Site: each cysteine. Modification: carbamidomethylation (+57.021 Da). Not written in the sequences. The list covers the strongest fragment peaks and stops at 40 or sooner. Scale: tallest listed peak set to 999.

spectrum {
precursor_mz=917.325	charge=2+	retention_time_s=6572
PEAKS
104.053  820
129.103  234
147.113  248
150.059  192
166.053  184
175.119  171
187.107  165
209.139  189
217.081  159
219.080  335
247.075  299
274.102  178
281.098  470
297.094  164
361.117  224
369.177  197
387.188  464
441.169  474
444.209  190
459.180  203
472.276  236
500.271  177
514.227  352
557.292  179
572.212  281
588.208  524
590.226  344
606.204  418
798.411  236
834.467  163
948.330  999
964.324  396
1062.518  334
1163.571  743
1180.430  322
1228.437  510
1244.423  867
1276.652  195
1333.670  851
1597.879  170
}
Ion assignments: 150.059 y1, 281.098 y2, 1244.423 y13, 217.081 b2, 459.180 b6, 590.226 b7, 1180.430 y13-CH4SO, 441.169 b6-H2O, 572.212 b7-H2O, 361.117 internal-GGMD, 104.053 imm. M
Sequence: ESAGGGMPGGM[+15.9949]GGMGGMDMM (35%); alternatively ESAGGGMPGGMGGM[+15.9949]GGMDMM (30%); alternatively ESAGGGMPGGMGGMGGM[+15.9949]DMM (20%)
Measured neutral mass: 1832.635 Da

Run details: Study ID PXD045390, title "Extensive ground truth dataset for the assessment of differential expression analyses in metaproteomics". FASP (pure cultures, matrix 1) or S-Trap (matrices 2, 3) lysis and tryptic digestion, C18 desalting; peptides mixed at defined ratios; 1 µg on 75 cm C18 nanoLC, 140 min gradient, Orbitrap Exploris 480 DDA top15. The digesting enzyme was trypsin. Setup: Orbitrap Exploris 480, HCD.